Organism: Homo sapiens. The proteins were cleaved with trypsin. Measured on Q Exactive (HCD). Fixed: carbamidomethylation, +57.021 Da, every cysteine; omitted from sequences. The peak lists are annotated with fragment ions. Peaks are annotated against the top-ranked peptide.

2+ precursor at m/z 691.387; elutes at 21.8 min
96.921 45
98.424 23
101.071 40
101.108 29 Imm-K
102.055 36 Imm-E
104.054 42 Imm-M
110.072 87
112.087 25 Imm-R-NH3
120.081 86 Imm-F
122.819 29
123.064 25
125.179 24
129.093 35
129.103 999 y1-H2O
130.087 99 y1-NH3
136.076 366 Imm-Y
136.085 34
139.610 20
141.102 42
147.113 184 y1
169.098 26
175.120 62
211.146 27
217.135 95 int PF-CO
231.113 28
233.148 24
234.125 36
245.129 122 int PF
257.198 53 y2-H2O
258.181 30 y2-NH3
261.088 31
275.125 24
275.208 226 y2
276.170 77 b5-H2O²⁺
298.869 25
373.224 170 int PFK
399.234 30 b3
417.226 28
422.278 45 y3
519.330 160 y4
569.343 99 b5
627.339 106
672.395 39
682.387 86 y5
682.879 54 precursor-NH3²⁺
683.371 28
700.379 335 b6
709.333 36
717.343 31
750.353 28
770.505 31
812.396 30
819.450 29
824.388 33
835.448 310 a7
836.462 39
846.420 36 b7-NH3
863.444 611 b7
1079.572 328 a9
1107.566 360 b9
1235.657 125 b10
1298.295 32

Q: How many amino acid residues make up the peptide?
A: Peptide length = 11 residues.

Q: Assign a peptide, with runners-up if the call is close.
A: RLEVAMYPFKK - confident